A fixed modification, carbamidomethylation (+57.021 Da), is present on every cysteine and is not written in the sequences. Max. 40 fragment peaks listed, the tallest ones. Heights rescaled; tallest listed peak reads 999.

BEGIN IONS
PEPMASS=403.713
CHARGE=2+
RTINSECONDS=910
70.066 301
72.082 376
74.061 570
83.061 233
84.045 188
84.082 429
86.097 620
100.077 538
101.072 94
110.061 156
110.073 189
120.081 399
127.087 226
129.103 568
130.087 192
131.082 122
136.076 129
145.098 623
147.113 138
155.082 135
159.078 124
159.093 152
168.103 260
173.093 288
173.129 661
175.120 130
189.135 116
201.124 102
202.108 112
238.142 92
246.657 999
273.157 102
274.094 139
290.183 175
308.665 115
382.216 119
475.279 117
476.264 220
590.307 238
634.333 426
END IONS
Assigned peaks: y1 +R[Methyl] (189.14); y2 +T (290.18); y3 +W (476.26); y5 +GT (634.33); b2 +AT (173.09); y2-NH3 (273.16); y5-H2O^2 (308.67); b2-H2O (155.08); a2 (145.10); imm T (74.06); imm W (159.09)
Proposed sequence: ATGTWTR[Methyl]
Certainty: 0.85
Alternatives: none found
PTMs: methylation on R7; Formula: C35H55N11O11; Theoretical neutral mass: 805.4083 Da; Cleavages seen: 4 of 6; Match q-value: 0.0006; From protein: Glutamate synthase (NADPH) large chain (KsCSTR_11170, Q1PYI0); Residues whose order the peaks leave open: A1-T2, G3-T4

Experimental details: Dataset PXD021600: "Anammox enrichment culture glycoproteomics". Species listed for the study: Candidatus Kuenenia stuttgartensis and Candidatus Brocadia sapporoensis. Proteolytic enzyme: trypsin. Instrument and fragmentation method: Q Exactive, HCD.